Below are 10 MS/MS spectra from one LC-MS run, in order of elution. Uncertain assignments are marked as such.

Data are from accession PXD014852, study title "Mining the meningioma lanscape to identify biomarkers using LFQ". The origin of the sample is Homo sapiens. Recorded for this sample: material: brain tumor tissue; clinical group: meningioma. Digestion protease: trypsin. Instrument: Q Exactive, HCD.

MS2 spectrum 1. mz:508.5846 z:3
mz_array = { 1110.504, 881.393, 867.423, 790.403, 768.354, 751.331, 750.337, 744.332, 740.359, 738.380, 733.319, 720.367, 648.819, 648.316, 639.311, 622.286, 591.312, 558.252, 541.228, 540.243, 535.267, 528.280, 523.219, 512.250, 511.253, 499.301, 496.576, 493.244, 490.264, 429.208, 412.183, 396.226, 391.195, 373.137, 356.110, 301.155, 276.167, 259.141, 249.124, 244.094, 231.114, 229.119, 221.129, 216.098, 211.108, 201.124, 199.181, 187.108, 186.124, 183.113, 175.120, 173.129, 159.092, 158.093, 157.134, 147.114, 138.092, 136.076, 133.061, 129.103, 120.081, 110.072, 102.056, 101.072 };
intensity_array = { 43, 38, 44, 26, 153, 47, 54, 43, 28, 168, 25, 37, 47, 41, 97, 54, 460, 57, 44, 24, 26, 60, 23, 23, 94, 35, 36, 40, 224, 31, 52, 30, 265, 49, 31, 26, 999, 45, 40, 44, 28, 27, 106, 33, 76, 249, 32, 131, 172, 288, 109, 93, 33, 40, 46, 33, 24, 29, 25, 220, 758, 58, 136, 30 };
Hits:
#1 EVGKDQEFTVDTR (secure, 99%)
Molecular formula: C64H102N18O25
Assigned peaks: 101.072 immonium Q, 102.056 a1, 120.081 immonium F, 158.093 y1-NH3, 175.120 y1, 186.124 GK internal, 201.124 a2, 211.108 b2-H2O, 216.098 DQ-CO internal, 221.129 FT-CO internal, 229.119 b2, 231.114 FT-H2O internal, 244.094 DQ internal, 249.124 FT internal, 259.141 y2-NH3, 276.167 y2, 373.137 DQE internal, 391.195 y3, 396.226 b4-H2O, 429.208 GKDQ internal, 490.264 y4, 511.253 b5-H2O, 591.312 y5, 639.311 b6-H2O, 648.316 y11^2, 648.819 y11^2 13C, 720.367 y6-H2O, 738.380 y6, 768.354 b7-H2O, 867.423 y7, 1110.504 y9

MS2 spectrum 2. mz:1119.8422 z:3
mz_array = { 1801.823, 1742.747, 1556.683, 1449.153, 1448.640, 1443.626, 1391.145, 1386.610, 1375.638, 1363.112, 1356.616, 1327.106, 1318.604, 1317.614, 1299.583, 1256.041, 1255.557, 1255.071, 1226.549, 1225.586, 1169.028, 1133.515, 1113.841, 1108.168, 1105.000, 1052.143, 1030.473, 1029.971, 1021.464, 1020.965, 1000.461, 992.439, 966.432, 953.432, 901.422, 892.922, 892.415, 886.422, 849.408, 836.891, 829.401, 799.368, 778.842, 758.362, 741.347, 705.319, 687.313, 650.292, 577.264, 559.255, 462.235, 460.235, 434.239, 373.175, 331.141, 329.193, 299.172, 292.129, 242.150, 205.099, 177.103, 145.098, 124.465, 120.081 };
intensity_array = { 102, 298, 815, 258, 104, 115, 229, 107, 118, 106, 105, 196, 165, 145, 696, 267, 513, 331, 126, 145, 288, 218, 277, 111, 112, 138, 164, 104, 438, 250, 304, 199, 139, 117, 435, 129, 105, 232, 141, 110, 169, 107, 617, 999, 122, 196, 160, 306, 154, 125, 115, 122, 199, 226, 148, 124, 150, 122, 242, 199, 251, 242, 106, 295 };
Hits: unknown

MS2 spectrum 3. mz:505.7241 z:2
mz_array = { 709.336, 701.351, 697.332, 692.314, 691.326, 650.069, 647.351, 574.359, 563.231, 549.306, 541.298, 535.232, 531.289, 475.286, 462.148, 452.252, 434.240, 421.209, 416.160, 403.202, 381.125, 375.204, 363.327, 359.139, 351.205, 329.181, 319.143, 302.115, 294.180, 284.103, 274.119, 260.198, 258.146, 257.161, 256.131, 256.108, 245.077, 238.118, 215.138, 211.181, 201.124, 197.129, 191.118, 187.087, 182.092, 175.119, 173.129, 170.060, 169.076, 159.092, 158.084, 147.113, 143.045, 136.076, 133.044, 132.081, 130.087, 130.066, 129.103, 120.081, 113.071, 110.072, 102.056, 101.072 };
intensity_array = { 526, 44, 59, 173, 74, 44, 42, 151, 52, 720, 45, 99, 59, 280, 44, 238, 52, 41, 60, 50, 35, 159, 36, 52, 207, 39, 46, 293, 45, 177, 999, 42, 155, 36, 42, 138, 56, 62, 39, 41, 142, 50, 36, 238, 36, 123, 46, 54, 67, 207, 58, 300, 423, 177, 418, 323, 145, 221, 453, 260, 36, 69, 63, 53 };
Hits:
#1 DWC(cam)PTGFK (secure, 99%)
Molecular formula: C46H63N11O13S
Assigned peaks: 120.081 immonium F, 129.103 y1-H2O, 130.087 y1-NH3, 133.044 immonium C(cam), 147.113 y1, 159.092 immonium W, 238.118 PTG-H2O internal, 256.131 PTG internal, 274.119 a2, 284.103 b2-H2O, 294.180 y2, 302.115 b2, 351.205 y3, 359.139 C(cam)PT internal, 403.202 PTGF internal, 416.160 C(cam)PTG internal, 434.240 y4-H2O, 452.252 y4, 462.148 b3, 531.289 y5-H2O, 549.306 y5, 691.326 y6-H2O, 692.314 y6-NH3, 709.336 y6

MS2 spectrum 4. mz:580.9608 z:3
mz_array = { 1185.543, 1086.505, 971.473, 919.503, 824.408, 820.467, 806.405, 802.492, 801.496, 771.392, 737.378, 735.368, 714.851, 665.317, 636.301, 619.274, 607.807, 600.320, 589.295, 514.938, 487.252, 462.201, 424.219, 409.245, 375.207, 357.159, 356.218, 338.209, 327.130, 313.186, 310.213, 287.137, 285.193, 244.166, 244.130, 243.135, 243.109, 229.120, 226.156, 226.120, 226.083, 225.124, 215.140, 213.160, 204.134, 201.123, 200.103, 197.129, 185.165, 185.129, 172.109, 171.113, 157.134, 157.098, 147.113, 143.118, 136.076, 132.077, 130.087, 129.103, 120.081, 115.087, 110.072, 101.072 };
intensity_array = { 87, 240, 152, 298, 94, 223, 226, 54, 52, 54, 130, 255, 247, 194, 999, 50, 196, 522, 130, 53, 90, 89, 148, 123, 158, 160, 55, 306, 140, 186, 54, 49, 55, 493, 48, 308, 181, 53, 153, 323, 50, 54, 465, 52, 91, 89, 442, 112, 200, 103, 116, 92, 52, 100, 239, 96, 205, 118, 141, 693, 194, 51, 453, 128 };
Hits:
#1 (carb)-GVIVDKDFSHPQMPK (probable, 85%)
#2 another sequence or form (outside chance, 15%)
Molecular formula: C77H121N21O23S
Assigned peaks: 101.072 immonium Q, 110.072 immonium H, 120.081 immonium F, 129.103 y1-H2O, 130.087 y1-NH3, 147.113 y1, 172.109 a2, 200.103 b2, 226.156 y2-H2O, 244.166 y2, 285.193 a3, 313.186 b3, 357.159 PQM internal, 375.207 y3, 600.320 y5, 607.807 y10^2, 665.317 y11^2, 714.851 y12^2, 737.378 y6, 771.392 y13^2, 806.405 y7-H2O, 824.408 y7, 971.473 y8, 1086.505 y9

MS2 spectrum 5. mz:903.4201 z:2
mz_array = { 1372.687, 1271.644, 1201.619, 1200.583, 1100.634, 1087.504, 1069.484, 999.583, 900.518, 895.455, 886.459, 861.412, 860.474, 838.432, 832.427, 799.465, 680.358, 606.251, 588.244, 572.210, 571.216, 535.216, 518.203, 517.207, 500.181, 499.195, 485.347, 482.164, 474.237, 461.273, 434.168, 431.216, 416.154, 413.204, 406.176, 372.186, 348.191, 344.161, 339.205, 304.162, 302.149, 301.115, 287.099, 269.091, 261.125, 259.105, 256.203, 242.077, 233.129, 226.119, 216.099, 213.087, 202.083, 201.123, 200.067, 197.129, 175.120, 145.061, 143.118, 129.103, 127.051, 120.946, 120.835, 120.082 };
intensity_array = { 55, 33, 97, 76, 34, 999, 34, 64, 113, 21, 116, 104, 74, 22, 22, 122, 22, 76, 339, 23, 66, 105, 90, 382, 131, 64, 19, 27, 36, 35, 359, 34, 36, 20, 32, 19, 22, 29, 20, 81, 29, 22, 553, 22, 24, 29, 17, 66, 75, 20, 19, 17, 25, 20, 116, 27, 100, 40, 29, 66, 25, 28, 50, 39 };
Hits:
#1 (cam)-DNFTAIPEGTNGVEER (favoured, 75%)
#2 another sequence or form (outside chance, 25%)
Assigned peaks: 120.082 immonium F, 145.061 a1, 175.120 y1, 216.099 TN internal, 259.105 a2, 269.091 b2-H2O, 287.099 b2, 304.162 y2, 372.186 TNGV internal, 406.176 a3, 416.154 b3-H2O, 434.168 b3, 517.207 b4-H2O, 535.216 b4, 588.244 b5-H2O, 606.251 b5, 861.412 y8, 1069.484 y10-H2O, 1087.504 y10, 1200.583 y11, 1271.644 y12, 1372.687 y13

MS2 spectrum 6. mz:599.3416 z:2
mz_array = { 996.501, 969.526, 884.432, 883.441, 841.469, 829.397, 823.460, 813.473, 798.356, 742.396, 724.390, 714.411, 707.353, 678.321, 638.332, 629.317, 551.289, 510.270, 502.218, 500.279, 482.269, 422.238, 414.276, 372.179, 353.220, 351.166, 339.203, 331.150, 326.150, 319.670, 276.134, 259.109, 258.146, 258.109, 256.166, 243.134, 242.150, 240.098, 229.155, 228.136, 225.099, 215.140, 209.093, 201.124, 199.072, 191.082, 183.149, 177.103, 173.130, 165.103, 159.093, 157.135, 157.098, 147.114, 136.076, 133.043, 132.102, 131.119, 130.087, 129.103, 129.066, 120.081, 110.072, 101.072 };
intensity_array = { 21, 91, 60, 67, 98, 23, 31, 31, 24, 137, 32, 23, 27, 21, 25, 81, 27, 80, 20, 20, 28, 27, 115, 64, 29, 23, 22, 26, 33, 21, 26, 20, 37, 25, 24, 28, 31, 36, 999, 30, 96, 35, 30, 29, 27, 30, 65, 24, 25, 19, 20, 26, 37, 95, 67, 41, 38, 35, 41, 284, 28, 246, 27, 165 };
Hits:
#1 KELEEIVQPI (secure, 99%)
Molecular formula: C54H92N12O18
Assigned peaks: 101.072 immonium Q, 132.102 y1, 229.155 y2, 258.146 b2, 339.203 y3-H2O, 353.220 b3-H2O, 372.179 ELE internal, 500.279 b4, 629.317 b5, 724.390 b6-H2O, 742.396 b6, 813.473 a7, 823.460 b7-H2O, 841.469 b7, 969.526 b8

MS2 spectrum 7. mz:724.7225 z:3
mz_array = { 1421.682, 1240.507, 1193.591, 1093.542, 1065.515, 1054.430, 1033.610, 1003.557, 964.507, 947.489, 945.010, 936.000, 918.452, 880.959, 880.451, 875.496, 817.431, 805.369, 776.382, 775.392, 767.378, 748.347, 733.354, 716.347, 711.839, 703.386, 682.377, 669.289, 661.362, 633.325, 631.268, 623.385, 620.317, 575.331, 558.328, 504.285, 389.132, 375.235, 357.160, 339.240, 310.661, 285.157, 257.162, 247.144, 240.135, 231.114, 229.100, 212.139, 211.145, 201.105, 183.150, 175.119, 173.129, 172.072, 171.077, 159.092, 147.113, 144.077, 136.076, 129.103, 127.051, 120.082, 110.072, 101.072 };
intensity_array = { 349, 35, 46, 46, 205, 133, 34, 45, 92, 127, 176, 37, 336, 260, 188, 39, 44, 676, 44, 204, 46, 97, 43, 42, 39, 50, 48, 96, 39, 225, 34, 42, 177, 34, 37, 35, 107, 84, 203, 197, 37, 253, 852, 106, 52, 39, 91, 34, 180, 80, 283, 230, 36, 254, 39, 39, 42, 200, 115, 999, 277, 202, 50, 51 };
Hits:
#1 (cam)-NLKPIKPMQFLGDEETVR (probable, 90%)
Molecular formula: C96H158N26O29S
Assigned peaks: 101.072 immonium Q, 120.082 immonium F, 144.077 a1, 172.072 b1, 175.119 y1, 183.150 PI-CO internal, 201.105 PM-CO internal, 211.145 PI internal, 229.100 PM internal, 247.144 b4-NH3^2, 257.162 a2, 285.157 b2, 339.240 LKP internal, 357.160 PMQ internal, 375.235 y3, 504.285 y4, 623.385 b5, 633.325 y5, 748.347 y6, 775.392 y13^2, 805.369 y7, 880.451 y15^2, 880.959 y15^2 13C, 918.452 y8, 936.000 y16-NH3^2, 1065.515 y9, 1193.591 y10, 1421.682 y12

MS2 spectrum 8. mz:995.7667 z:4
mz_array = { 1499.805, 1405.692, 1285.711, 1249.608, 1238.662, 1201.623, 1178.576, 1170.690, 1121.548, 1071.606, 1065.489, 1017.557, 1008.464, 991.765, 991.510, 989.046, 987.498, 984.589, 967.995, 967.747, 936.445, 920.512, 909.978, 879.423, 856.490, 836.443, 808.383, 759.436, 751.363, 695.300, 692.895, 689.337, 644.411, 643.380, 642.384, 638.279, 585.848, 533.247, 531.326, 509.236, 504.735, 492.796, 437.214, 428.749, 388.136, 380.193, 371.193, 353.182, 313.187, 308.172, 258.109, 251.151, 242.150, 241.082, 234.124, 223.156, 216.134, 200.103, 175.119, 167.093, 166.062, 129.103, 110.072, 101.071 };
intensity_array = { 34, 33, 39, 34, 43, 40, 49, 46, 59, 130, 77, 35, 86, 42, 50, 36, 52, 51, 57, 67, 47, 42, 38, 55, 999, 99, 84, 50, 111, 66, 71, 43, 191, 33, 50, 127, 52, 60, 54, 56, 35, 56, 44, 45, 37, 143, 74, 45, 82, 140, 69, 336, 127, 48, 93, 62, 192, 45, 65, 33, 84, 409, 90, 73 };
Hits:
#1 LHEEEIQELQAQIQEQH(cam)VQIDVDVSKPDLTAALR (uncertain, 50%)
#2 LHEEEIQELQAQIQE(cam)QHVQIDVDVSKPDLTAALR (outside chance, 10%)
#3 LHEEEIQE(cam)LQAQIQEQHVQIDVDVSKPDLTAALR (outside chance, 5%)
#4 another sequence or form (outside chance, 35%)
Positional isomers that this scan does not fully resolve.
Assigned peaks under the best match: 101.071 immonium Q, 110.072 immonium H, 175.119 y1, 200.103 QA internal, 216.134 SK internal, 223.156 a2, 242.150 IQ internal, 251.151 b2, 258.109 QE internal, 313.187 LQA internal, 353.182 EIQ-H2O internal, 371.193 EIQ internal, 380.193 b3, 388.136 EEE internal, 428.749 y8^2, 492.796 y9^2, 504.735 b8^2, 509.236 b4, 531.326 y5, 585.848 y11^2, 638.279 b5, 644.411 y6, 692.895 y13^2, 751.363 b6, 759.436 y7, 856.490 y8, 879.423 b7, 920.512 y17^2, 984.589 y9, 991.510 p-NH3^4, 991.765 p-NH3^4 13C, 1008.464 b8, 1017.557 y18^2, 1121.548 b9, 1170.690 y11, 1201.623 y21-NH3^2, 1249.608 b10, 1285.711 y12, 1405.692 b23^2, 1499.805 y14

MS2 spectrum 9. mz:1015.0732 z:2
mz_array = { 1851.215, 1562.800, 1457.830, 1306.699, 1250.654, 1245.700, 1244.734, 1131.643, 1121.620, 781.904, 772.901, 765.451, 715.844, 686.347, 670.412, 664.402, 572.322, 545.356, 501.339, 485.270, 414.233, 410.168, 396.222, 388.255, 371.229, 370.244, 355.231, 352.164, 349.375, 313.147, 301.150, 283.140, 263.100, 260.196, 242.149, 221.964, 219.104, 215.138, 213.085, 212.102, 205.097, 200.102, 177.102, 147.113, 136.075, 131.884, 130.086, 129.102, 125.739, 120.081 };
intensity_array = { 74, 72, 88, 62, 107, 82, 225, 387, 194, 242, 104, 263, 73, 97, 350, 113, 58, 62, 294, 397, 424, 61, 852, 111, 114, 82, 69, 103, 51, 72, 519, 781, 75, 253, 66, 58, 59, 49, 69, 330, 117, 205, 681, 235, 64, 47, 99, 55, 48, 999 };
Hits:
#1 (carb)-GVTIASGGVLPNIHPELLAK (probable, 90%)
Molecular formula: C91H153N25O27
Assigned peaks: 129.102 y1-H2O, 130.086 y1-NH3, 147.113 y1, 200.102 b2, 212.102 PN internal, 215.138 TI internal, 283.140 b3-H2O, 301.150 b3, 396.222 b4-H2O, 414.233 b4, 485.270 b5, 670.412 y6, 686.347 b8, 1131.643 y10, 1244.734 y11, 1457.830 y14

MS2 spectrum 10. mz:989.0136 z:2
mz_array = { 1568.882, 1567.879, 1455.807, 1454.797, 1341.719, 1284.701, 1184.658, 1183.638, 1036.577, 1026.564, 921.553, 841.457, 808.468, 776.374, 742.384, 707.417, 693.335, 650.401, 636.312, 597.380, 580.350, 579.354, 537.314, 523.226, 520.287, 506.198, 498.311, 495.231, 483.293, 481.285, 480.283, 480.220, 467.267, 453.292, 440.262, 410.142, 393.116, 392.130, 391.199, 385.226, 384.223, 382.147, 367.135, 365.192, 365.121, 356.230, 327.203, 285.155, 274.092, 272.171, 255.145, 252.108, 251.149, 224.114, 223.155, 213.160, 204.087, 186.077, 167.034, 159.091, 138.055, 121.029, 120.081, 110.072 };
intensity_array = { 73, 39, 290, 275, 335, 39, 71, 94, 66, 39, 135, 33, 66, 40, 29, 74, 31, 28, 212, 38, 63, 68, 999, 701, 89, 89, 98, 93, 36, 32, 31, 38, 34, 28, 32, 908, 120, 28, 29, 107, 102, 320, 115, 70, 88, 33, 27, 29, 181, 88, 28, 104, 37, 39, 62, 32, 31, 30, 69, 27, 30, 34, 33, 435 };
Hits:
#1 (carb)-DNHLLGTFDLTGIPPAPR (probable, 90%)
Molecular formula: C88H137N25O27
Assigned peaks: 110.072 immonium H, 120.081 immonium F, 223.155 HL-CO internal, 224.114 NH-CO internal, 251.149 HL internal, 252.108 NH internal, 255.145 y2-NH3, 272.171 y2, 365.192 NHL internal, 382.147 a3, 392.130 b3-H2O, 393.116 b3-NH3, 410.142 b3, 440.262 y4, 495.231 a4, 506.198 b4-NH3, 520.287 y5-NH3, 523.226 b4, 537.314 y5, 636.312 b5, 650.401 y6, 693.335 b6, 707.417 y7, 776.374 b7-H2O, 808.468 y8, 921.553 y9, 1036.577 y10, 1183.638 y11, 1284.701 y12, 1341.719 y13, 1454.797 y14, 1455.807 y14 13C, 1567.879 y15, 1568.882 y15 13C